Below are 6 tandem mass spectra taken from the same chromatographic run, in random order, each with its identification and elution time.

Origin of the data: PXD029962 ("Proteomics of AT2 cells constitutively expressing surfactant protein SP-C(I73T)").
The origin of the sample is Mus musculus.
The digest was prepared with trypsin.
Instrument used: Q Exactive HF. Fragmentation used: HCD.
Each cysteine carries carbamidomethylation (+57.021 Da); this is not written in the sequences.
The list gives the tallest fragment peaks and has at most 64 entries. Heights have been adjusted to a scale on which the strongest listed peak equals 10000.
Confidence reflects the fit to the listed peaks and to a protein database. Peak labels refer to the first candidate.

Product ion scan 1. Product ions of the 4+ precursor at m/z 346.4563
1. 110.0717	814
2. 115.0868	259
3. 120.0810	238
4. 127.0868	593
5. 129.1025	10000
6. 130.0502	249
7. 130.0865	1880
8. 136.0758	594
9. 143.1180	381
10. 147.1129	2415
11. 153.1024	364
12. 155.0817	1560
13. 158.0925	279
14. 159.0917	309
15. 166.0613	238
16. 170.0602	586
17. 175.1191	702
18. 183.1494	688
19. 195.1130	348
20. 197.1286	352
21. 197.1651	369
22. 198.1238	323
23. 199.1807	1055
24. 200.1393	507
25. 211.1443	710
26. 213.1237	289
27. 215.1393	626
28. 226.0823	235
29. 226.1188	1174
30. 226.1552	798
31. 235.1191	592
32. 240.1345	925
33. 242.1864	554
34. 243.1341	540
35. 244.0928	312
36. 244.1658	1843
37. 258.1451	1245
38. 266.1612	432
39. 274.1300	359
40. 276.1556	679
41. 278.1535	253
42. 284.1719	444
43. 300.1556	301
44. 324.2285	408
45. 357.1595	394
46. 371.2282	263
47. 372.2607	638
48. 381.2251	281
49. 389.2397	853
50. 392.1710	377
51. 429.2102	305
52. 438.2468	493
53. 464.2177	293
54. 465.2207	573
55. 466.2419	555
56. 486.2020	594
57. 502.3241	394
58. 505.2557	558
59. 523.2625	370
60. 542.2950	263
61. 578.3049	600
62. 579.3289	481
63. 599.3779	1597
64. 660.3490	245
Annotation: y1 +K = 147.1129 | y2 +P = 244.1658 | y3 +K = 372.2607 | b2 +LK = 242.1864 | b5 +NGE = 542.2950 | y1-H2O = 129.1025 | y1-NH3 = 130.0865 | y2-H2O = 226.1552 | b4-H2O++ = 198.1238
Peptide call: LKNGELENIKPK (prob. 99%)
tR = 23.9 min

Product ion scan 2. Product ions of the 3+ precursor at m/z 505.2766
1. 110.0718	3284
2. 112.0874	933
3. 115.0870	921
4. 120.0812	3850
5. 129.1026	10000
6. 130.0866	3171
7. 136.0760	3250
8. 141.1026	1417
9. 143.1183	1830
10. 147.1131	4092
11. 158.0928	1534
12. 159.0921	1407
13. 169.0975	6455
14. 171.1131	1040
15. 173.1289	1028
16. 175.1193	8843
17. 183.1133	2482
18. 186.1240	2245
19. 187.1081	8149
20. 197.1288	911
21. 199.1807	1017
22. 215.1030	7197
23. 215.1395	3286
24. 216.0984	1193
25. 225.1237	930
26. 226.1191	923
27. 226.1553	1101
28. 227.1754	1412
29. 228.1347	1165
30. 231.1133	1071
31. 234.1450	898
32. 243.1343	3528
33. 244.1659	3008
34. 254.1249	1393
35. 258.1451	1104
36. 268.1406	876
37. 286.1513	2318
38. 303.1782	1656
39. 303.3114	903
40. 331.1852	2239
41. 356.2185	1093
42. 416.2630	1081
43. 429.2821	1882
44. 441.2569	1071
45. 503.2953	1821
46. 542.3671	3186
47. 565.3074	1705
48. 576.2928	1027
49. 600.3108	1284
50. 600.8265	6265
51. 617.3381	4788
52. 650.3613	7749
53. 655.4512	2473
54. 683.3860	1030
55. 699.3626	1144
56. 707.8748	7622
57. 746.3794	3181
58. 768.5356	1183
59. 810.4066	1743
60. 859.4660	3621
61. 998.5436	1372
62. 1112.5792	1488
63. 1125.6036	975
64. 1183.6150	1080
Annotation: y1 +R = 175.1193 | y2 +Q = 303.1782 | y3 +L = 416.2630 | y4 +S = 503.2953 | y5 +N = 617.3381 | y6 +E = 746.3794 | y7 +L = 859.4660 | y9++ +NR = 565.3074 | y10++ +A = 600.8265 | y11++ +V = 650.3613 | y12++ +D = 707.8748 | b2 +VD = 215.1030 | y1-NH3 = 158.0928 | y2-NH3 = 286.1513 | y5-NH3 = 600.3108 | y8-NH3 = 998.5436 | y9-NH3 = 1112.5792 | y10-NH3 = 1183.6150 | y12-NH3++ = 699.3626 | a2 = 187.1081 | int. VA-CO = 143.1183 | int. VA = 171.1131 | int. LE-CO = 215.1395 | int. LE-H2O = 225.1237 | int. LE = 243.1343 | int. VANR = 441.2569 | imm. R-NH3 = 112.0874
Peptide call: VDVANRLENSLQR (prob. 99%)
tR = 63.1 min

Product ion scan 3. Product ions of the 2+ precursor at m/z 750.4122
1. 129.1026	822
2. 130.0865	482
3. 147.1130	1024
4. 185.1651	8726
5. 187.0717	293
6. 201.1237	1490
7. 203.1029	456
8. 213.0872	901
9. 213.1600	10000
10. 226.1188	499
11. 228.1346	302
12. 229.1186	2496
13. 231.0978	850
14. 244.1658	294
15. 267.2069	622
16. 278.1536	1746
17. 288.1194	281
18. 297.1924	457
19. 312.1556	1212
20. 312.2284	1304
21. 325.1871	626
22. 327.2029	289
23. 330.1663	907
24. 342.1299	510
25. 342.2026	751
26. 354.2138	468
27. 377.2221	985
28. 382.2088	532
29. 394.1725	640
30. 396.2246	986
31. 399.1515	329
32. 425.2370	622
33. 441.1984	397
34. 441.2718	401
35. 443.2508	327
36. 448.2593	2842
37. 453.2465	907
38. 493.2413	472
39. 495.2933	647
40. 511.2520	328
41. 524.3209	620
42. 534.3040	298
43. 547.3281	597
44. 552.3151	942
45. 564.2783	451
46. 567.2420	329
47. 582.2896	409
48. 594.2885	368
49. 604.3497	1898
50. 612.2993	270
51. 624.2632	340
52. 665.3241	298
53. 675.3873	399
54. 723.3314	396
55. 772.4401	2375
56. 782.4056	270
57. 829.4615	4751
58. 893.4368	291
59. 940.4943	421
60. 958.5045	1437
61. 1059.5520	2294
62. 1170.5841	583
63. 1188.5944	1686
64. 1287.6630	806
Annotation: y1 +K = 147.1130 | y2 +M = 278.1536 | y3 +V = 377.2221 | y4 +A = 448.2593 | y5 +V = 547.3281 | y6 +G = 604.3497 | y7 +A = 675.3873 | y8 +P = 772.4401 | y9 +G = 829.4615 | y10 +E = 958.5045 | y11 +T = 1059.5520 | y12 +E = 1188.5944 | y13 +V = 1287.6630 | b2 +VL = 213.1600 | b3 +V = 312.2284 | b4 +E = 441.2718 | y1-H2O = 129.1026 | y1-NH3 = 130.0865 | y10-H2O = 940.4943 | y12-H2O = 1170.5841 | a2 = 185.1651 | int. EG = 187.0717 | int. VE-CO = 201.1237 | int. ET-CO = 203.1029 | int. ET-H2O = 213.0872 | int. GPA = 226.1188 | int. AGV = 228.1346 | int. VE = 229.1186 | int. ET = 231.0978 | int. TEG = 288.1194 | int. VET-H2O = 312.1556 | int. PAGV = 325.1871 | int. GVAV = 327.2029 | int. VET = 330.1663 | int. LVE = 342.2026 | int. PAGVA = 396.2246 | int. LVET = 443.2508 | int. PAGVAV = 495.2933
Peptide call: VLVETEGPAGVAVMK (prob. 99%)
tR = 76.6 min

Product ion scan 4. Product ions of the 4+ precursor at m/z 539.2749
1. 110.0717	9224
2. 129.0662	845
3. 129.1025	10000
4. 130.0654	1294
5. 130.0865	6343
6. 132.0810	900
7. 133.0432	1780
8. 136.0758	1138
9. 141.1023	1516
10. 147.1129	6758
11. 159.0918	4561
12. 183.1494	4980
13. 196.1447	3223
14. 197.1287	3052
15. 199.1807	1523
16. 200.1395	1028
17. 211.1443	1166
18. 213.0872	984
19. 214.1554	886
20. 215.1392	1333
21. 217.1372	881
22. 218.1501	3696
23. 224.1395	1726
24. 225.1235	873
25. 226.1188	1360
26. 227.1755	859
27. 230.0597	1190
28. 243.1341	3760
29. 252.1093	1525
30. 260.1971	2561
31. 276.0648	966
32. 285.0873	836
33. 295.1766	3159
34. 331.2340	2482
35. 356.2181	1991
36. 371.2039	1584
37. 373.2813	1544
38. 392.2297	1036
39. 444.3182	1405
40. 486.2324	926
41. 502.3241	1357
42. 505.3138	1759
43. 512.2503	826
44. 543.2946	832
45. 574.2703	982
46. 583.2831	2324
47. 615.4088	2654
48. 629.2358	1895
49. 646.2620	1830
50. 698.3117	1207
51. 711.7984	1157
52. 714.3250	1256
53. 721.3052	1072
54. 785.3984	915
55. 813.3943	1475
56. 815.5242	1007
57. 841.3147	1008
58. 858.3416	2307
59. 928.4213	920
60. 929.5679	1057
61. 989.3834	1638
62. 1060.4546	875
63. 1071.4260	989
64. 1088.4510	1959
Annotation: y1 +K = 147.1129 | y2 +I = 260.1971 | y3 +L = 373.2813 | y4 +E = 502.3241 | y5 +L = 615.4088 | y7 +TV = 815.5242 | y8 +N = 929.5679 | b2 +CD = 276.0648 | b5 +VRD = 646.2620 | b7 +PD = 858.3416 | b8 +M = 989.3834 | b9 +V = 1088.4510 | y1-H2O = 129.1025 | y1-NH3 = 130.0865 | b5-NH3 = 629.2358 | b7-NH3 = 841.3147 | b9-NH3 = 1071.4260 | b12-H2O++ = 711.7984 | a1 = 133.0432 | a9 = 1060.4546 | int. LEL = 356.2181 | int. DVR = 371.2039 | int. DVRD = 486.2324 | imm. H = 110.0717
Peptide call: CDVRDPDMVHNTVLELIK (prob. 99%)
tR = 104.8 min

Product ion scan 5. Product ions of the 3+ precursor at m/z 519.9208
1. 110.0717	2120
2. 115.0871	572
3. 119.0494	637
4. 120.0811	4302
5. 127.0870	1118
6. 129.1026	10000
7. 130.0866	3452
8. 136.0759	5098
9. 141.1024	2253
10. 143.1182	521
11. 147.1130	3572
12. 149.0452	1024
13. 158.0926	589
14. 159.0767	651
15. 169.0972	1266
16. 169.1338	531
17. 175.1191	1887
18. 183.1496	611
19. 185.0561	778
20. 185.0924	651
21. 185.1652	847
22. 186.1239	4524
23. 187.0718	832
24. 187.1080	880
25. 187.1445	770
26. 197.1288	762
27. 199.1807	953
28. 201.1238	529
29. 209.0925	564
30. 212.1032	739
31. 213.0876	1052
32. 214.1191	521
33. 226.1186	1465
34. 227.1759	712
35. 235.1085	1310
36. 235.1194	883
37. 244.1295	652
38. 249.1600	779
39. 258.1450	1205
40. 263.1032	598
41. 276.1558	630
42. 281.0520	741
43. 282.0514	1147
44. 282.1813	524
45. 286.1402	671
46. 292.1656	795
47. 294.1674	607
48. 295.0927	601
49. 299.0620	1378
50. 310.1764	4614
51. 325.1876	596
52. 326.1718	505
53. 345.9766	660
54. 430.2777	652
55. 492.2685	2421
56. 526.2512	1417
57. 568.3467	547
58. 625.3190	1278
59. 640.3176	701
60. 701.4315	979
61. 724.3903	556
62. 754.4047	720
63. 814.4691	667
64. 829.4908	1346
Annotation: y1 +K = 147.1130 | y2 +Y = 310.1764 | y4 +TD = 526.2512 | y5 +V = 625.3190 | y6 +V = 724.3903 | b2 +NV = 214.1191 | y1-H2O = 129.1026 | y1-NH3 = 130.0866 | y2-H2O = 292.1656 | a2 = 186.1239 | imm. F = 120.0811 | imm. Y = 136.0759
Peptide call: NVDDFDKVVTDYK (prob. 99%)
tR = 73.0 min

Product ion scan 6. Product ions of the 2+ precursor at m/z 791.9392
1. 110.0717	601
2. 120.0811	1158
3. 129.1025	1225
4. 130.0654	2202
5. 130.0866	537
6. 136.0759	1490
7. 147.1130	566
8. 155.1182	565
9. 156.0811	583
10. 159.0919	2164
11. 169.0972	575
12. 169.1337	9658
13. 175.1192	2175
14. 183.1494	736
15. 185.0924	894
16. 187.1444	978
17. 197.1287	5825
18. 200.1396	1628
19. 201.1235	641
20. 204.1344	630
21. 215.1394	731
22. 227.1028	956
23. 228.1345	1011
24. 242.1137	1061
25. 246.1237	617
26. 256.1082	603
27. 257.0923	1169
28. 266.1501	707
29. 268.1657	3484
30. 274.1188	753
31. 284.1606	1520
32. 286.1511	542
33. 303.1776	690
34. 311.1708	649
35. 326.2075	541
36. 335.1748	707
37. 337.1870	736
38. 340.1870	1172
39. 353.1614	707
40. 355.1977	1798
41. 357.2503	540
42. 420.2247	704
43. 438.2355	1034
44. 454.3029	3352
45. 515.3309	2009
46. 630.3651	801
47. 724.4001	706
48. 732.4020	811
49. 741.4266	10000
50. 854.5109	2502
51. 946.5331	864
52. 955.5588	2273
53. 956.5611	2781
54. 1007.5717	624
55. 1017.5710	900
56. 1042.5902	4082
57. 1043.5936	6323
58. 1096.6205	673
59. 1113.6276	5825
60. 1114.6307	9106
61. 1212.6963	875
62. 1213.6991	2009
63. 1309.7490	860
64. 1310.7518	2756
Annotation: y1 +R = 175.1192 | y2 +Q = 303.1776 | y4 +LV = 515.3309 | y6 +PE = 741.4266 | y7 +L = 854.5109 | y8 +T = 955.5588 | y9 +S = 1042.5902 | y10 +A = 1113.6276 | y11 +V = 1212.6963 | y12 +P = 1309.7490 | b2 +WS = 274.1188 | y2-NH3 = 286.1511 | y6-NH3 = 724.4001 | b2-H2O = 256.1082 | b3-H2O = 353.1614 | a2 = 246.1237 | int. SPV-H2O = 266.1501 | int. PVA = 268.1657 | int. SPV = 284.1606 | int. LPE = 340.1870 | int. SPVA = 355.1977 | imm. W = 159.0919
Peptide call: WSPVASTLPELVQR (prob. 99%)
tR = 106.0 min